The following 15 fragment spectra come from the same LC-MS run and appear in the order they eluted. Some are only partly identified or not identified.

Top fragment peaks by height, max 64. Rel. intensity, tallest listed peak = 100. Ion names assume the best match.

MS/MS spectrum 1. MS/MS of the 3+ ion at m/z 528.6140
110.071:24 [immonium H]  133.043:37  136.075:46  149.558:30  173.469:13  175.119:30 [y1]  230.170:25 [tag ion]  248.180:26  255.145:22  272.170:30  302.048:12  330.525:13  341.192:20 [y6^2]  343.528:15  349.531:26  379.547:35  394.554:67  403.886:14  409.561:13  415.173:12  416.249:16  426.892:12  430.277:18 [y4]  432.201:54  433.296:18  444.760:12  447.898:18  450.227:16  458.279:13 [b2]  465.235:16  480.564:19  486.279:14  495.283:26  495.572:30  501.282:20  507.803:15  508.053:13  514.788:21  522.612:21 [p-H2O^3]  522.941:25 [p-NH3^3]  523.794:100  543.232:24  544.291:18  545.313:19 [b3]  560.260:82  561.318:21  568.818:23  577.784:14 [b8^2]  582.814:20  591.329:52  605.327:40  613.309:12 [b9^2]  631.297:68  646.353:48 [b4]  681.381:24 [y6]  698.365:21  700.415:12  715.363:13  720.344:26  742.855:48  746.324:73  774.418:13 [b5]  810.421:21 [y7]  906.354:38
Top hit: (tmt)-EVSTQEGH(cam)ALAR (prob. 0.75); or anything else (prob. 0.25)
Measured neutral mass: 1582.820 Da

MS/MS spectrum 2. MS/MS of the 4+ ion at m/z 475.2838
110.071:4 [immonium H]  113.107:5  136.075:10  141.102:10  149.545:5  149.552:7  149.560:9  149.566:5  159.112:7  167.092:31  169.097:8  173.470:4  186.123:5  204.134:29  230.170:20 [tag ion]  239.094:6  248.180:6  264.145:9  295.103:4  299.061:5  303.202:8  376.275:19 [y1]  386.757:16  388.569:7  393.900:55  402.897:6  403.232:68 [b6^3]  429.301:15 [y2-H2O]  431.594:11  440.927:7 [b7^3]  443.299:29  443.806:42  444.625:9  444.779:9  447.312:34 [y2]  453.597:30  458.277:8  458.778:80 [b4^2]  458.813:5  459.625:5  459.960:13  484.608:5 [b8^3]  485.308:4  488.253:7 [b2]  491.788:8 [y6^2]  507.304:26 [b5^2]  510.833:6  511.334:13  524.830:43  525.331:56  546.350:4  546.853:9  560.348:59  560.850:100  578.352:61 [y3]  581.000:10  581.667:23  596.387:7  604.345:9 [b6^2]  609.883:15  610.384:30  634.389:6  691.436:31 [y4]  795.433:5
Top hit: (tmt)-EEAK(tmt)PH(cam)IMAK(tmt) (prob. 0.90)
Modified residues: a TMT 6/10/11-plex tag on the N-terminus, a TMT 6/10/11-plex tag on K4, carbamidomethylation on H6 and a TMT 6/10/11-plex tag on K10
Backbone bonds with an ion: 7 of 9
Source protein: 2-methylcitrate dehydratase-like protein (CTHT_0013170, G0S1D1)
Protein positions: 509-518
Species: Chaetomium thermophilum
Measured neutral mass: 1897.106 Da

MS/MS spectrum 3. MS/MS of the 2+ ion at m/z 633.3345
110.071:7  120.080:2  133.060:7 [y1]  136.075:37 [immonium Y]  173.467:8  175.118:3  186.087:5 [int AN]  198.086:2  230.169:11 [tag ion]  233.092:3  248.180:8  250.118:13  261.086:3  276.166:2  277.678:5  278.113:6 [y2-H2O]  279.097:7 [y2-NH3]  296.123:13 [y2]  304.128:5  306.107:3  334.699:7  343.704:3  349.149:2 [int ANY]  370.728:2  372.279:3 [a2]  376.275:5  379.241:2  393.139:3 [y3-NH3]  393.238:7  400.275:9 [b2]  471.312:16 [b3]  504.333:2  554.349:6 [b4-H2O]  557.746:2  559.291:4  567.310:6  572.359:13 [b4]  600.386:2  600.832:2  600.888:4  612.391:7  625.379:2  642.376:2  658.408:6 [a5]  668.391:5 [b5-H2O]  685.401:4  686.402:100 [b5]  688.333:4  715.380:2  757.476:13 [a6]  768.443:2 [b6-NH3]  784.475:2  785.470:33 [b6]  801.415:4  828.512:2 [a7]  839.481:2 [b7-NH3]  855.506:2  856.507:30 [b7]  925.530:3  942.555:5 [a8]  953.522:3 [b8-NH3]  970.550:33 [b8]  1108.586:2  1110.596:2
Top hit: (tmt)-GLATNVANYN (prob. 0.99)
Modified residues: a TMT 6/10/11-plex tag on the N-terminus
Backbone bonds with an ion: 8 of 9
Source protein: Glucanase (CTHT_0050750, G0SD43)
Protein positions: 329-338
Species: Chaetomium thermophilum
Measured neutral mass: 1264.654 Da

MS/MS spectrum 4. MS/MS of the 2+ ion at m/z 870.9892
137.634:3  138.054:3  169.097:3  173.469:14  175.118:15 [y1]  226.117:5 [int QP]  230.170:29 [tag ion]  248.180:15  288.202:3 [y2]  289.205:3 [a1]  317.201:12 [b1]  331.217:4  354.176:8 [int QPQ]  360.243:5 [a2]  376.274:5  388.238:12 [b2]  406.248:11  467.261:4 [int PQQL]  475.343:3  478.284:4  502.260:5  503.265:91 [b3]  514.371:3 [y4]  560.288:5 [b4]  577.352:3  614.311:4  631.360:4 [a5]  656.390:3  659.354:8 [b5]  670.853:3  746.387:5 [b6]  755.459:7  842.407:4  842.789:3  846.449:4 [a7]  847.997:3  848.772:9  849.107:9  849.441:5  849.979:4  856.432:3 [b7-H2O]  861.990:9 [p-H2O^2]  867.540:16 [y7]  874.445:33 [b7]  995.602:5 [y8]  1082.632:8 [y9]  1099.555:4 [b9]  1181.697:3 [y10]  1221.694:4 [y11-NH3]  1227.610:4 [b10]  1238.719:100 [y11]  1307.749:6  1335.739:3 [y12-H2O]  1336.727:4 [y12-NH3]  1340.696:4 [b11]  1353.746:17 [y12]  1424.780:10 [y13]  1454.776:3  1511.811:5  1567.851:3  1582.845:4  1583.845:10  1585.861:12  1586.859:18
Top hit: (tmt)-SAN(deam)GVSQPQQLIIR (prob. 0.99)
Modified residues: a TMT 6/10/11-plex tag on the N-terminus and deamidation on N3
Backbone bonds with an ion: 12 of 13
Source protein: Uncharacterized protein (CTHT_0033450, G0S5S5)
Protein positions: 363-376
Species: Chaetomium thermophilum
Measured neutral mass: 1739.964 Da

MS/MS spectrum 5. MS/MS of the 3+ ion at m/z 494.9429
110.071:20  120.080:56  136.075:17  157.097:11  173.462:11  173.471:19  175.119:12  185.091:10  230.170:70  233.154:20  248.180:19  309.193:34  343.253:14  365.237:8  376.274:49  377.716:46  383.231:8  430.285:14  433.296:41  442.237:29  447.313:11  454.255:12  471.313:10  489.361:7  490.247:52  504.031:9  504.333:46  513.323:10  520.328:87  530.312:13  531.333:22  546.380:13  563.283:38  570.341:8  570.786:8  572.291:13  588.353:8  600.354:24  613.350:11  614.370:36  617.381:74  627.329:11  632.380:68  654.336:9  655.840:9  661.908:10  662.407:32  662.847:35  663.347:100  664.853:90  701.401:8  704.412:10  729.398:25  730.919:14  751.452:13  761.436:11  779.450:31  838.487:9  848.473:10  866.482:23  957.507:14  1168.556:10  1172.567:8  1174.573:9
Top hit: unassigned
Measured neutral mass: 1481.807 Da

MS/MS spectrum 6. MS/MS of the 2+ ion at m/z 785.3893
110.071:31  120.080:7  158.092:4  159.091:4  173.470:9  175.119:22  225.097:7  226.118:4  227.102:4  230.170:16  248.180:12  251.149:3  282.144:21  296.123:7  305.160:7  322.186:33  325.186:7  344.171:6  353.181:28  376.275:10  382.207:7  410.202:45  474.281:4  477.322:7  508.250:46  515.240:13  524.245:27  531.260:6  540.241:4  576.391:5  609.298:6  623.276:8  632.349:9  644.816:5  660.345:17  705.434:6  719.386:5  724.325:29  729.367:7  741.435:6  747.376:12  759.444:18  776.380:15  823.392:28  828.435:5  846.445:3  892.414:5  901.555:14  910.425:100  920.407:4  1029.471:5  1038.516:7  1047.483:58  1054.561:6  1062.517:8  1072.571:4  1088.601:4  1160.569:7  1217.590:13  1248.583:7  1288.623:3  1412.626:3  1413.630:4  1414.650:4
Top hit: no peptide assigned
Measured neutral mass: 1568.764 Da

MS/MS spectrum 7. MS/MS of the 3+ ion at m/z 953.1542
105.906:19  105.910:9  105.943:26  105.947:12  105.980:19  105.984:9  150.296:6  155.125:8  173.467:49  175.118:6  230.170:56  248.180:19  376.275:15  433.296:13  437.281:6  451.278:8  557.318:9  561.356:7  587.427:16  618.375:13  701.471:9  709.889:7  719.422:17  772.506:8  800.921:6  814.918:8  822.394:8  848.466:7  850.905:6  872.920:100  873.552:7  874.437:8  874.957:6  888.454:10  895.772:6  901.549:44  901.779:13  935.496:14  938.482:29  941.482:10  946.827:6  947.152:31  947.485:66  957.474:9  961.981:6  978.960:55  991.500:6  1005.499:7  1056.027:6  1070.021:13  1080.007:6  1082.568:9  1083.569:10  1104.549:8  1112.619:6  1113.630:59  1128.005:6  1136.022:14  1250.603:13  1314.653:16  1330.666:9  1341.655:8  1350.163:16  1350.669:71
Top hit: unknown
Measured neutral mass: 2856.441 Da

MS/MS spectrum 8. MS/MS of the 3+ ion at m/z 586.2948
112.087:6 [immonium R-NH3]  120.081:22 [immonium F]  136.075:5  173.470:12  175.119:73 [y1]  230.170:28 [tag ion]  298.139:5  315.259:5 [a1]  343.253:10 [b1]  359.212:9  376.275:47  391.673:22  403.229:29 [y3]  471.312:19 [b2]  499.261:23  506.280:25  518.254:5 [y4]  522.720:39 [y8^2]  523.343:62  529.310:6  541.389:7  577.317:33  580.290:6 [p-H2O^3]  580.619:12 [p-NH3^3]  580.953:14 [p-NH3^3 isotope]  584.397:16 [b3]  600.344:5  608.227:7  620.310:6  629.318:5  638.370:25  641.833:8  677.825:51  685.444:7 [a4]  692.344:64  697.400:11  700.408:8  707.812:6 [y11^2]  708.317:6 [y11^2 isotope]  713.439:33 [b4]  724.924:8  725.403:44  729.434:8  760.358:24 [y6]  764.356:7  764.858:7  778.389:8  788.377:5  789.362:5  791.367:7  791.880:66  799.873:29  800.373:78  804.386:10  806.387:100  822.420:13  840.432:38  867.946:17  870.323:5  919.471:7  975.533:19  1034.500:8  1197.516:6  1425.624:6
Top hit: (tmt)-LQLEFDQNDIDR + a sodium ion in place of a proton (+21.982 Da) (site open) (prob. 0.90)
Source protein: Putative chaperone binding protein (CTHT_0043630, G0S8W2)
Protein positions: 279-290
Species: Chaetomium thermophilum
Measured neutral mass: 1755.863 Da

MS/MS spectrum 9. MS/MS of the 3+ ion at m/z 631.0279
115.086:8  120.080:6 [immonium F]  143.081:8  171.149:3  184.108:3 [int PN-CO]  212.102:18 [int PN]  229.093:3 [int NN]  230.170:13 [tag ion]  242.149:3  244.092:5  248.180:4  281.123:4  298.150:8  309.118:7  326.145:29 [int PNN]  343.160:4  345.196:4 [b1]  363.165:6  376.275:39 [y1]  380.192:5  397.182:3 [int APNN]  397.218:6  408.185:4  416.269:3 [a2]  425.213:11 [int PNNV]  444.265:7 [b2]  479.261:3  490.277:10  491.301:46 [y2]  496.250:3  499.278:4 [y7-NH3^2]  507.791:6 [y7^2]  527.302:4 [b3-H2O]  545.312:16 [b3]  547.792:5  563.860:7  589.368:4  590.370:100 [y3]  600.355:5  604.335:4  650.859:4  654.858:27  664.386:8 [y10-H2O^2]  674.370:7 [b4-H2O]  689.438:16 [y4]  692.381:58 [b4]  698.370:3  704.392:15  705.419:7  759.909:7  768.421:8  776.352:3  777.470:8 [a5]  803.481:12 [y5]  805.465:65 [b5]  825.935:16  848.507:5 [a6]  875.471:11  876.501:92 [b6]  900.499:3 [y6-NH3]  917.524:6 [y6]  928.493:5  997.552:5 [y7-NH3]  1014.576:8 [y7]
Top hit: (tmt)-DVTFLAPNNVVDK(tmt) via the M+1 peak (prob. 0.99)
Modified residues: a TMT 6/10/11-plex tag on the N-terminus and a TMT 6/10/11-plex tag on K13
Backbone bonds with an ion: 12 of 12
Source protein: Transcription initiation factor TFIID subunit 12 domain-containing protein (CTHT_0016500, G0S2A1)
Protein positions: 265-277
Species: Chaetomium thermophilum
Measured neutral mass: 1890.062 Da (M+1 peak)

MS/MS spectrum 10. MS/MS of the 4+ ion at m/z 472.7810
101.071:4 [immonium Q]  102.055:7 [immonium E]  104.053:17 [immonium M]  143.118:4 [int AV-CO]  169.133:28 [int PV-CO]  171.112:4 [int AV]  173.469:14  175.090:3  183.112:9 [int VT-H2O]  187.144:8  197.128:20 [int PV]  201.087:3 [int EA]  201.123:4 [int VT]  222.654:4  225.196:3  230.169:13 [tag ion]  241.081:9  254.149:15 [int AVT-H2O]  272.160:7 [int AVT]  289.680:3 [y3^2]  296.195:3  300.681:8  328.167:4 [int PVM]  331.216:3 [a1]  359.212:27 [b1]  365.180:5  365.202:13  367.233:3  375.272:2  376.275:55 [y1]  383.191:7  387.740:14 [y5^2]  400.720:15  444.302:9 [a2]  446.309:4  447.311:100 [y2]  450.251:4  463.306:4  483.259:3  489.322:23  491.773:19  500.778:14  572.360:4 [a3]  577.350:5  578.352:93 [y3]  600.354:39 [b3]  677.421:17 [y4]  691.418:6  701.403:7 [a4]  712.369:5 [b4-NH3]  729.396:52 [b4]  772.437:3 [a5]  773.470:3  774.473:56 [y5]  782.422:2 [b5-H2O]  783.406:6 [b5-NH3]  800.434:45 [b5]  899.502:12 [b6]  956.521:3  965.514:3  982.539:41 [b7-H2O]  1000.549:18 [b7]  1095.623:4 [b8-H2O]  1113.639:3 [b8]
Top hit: (tmt)-EIQEAVTIPVMAK(tmt) via the M+1 peak (prob. 0.99)
Modified residues: a TMT 6/10/11-plex tag on the N-terminus and a TMT 6/10/11-plex tag on K13
Backbone bonds with an ion: 11 of 12
Source protein: pyridoxal 5'-phosphate synthase (glutamine hydrolyzing) (CTHT_0037170, G0S7V9)
Protein positions: 79-91
Species: Chaetomium thermophilum
Measured neutral mass: 1887.095 Da (M+1 peak)

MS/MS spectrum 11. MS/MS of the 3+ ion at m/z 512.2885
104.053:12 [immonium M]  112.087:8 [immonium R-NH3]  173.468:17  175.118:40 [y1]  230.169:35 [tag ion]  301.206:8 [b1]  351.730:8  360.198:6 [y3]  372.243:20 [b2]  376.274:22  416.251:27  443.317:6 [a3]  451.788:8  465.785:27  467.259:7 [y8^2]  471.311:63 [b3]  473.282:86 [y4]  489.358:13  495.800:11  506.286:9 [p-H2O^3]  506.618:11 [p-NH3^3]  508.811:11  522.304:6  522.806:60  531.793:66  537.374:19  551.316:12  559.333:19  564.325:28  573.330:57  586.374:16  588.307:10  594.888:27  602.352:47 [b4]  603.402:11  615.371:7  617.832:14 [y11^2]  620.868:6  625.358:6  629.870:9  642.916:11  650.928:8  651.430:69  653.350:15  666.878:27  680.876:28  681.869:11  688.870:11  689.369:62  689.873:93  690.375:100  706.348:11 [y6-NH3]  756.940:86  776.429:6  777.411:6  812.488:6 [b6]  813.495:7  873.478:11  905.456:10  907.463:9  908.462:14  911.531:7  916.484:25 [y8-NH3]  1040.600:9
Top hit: (tmt)-AAVMPLLDLGQR, carrying a sodium ion in place of a proton (+21.982 Da) at an undetermined site (prob. 0.90)
Source protein: Uncharacterized protein (CTHT_0052320, G0SDM6)
Protein positions: 140-151
Species: Chaetomium thermophilum
Measured neutral mass: 1533.844 Da

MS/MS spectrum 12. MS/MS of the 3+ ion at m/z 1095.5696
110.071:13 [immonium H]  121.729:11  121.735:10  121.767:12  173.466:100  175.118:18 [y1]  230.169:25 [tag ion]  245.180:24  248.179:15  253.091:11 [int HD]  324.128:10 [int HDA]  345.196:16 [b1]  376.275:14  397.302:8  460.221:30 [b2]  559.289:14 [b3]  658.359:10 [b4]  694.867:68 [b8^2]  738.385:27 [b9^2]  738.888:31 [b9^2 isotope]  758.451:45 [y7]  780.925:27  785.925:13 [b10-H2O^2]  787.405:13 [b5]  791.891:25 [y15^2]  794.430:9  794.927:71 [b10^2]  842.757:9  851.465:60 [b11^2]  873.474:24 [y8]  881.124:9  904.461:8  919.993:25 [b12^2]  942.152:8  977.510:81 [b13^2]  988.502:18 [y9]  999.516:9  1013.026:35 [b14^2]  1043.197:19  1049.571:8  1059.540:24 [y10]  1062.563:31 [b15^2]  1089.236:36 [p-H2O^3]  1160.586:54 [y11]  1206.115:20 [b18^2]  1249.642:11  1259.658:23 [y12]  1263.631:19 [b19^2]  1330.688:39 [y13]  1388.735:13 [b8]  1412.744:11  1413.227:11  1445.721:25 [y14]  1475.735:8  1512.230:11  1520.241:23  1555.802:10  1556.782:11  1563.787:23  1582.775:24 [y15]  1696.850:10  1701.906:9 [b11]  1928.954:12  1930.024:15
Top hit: (tmt)-DDVVEK(tmt)EDSLIHDAVTADDIANVVSR via the M+1 peak (prob. 0.99)
Modified residues: a TMT 6/10/11-plex tag on the N-terminus and a TMT 6/10/11-plex tag on K6
Backbone bonds with an ion: 18 of 25
Source protein: Putative heat shock protein (CTHT_0058070, G0SCQ6)
Protein positions: 437-462
Species: Chaetomium thermophilum
Measured neutral mass: 3283.687 Da (M+1 peak)

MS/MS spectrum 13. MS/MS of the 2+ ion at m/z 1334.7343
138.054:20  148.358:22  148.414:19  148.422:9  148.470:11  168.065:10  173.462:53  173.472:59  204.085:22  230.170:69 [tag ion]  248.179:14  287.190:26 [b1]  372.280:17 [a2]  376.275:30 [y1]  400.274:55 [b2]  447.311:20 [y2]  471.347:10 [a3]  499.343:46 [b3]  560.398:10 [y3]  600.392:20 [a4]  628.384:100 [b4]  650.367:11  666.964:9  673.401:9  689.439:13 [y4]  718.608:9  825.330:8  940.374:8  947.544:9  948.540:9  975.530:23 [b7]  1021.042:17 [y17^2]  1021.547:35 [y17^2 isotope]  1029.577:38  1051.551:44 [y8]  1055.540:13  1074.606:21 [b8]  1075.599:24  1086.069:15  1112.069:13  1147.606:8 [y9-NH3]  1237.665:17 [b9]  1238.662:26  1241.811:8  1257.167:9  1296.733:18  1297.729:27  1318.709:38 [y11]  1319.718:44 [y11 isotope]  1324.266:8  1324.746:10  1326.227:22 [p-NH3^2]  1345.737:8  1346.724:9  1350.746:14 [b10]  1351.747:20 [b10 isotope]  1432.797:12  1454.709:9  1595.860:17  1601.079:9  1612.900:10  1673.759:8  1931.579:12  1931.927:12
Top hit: (tmt)-GLVEPSYVYLPGIPGGEEIAK(tmt) + a sodium ion in place of a proton (+21.982 Da) (site open) (prob. 0.90)
Source protein: Malate dehydrogenase (CTHT_0070260, G0SHJ7)
Protein positions: 250-270
Species: Chaetomium thermophilum
Measured neutral mass: 2667.454 Da

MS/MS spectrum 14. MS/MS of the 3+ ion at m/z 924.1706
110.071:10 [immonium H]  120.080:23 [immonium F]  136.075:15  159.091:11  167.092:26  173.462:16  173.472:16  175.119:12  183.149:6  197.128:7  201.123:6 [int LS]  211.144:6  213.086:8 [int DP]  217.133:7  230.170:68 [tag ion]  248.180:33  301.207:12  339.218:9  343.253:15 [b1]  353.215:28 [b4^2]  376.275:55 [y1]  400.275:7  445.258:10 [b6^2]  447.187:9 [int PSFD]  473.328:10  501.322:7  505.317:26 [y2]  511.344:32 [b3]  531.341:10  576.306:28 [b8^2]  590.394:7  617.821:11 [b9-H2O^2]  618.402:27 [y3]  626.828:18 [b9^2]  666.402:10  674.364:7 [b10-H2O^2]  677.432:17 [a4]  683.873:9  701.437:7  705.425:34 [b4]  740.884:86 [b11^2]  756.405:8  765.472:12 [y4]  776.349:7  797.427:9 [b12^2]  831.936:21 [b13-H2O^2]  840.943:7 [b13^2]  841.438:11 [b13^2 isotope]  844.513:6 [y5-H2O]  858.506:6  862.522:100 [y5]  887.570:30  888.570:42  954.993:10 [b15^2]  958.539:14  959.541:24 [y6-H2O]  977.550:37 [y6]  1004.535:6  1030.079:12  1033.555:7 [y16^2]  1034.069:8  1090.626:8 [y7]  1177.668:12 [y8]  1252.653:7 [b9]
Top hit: (tmt)-LPAH(cam)PSFDTLDLSIDPFLEK(tmt) (prob. 0.90)
Modified residues: a TMT 6/10/11-plex tag on the N-terminus, carbamidomethylation on H4 and a TMT 6/10/11-plex tag on K20
Backbone bonds with an ion: 15 of 19
Source protein: Eukaryotic translation initiation factor 3 subunit H (CTHT_0031570, G0S4M8)
Protein positions: 432-451
Species: Chaetomium thermophilum
Measured neutral mass: 2769.490 Da

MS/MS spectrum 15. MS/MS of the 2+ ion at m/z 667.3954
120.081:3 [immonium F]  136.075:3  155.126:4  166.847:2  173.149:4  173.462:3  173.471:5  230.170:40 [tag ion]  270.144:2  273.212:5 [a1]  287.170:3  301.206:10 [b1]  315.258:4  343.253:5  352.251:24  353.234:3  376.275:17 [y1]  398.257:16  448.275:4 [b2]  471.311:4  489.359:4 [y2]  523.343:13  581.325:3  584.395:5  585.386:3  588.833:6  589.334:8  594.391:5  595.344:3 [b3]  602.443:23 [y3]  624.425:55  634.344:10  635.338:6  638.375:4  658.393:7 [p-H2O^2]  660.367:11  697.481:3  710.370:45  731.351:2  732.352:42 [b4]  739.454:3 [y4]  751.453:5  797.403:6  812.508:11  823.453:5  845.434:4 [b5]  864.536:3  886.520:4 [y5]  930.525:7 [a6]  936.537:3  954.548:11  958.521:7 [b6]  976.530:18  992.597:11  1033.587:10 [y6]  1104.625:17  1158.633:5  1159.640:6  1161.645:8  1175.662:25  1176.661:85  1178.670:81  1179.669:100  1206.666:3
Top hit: (tmt)-AFFDLLK(tmt) and a sodium ion in place of a proton (+21.982 Da), position not fixed by the fragments (prob. 0.90)
Source protein: Mitochondrial outer membrane protein porin (CTHT_0063120, G0SEB1)
Protein positions: 126-132
Species: Chaetomium thermophilum
Measured neutral mass: 1332.776 Da

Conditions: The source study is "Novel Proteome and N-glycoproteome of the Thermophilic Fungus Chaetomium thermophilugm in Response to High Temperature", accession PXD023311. Source organism: Thermochaetoides thermophila. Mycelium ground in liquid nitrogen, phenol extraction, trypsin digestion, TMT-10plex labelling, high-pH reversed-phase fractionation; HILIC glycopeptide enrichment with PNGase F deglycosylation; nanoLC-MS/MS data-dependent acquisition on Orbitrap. Sample details: strain: CGMCC 3.17990; material: mycelium; medium: CCM medium; time: 3 days growth; temperature: 30, 50 and 55 °C mixed in one TMT set; fraction: 5. Proteins were proteolysed with trypsin. Setup: Q Exactive Plus, HCD.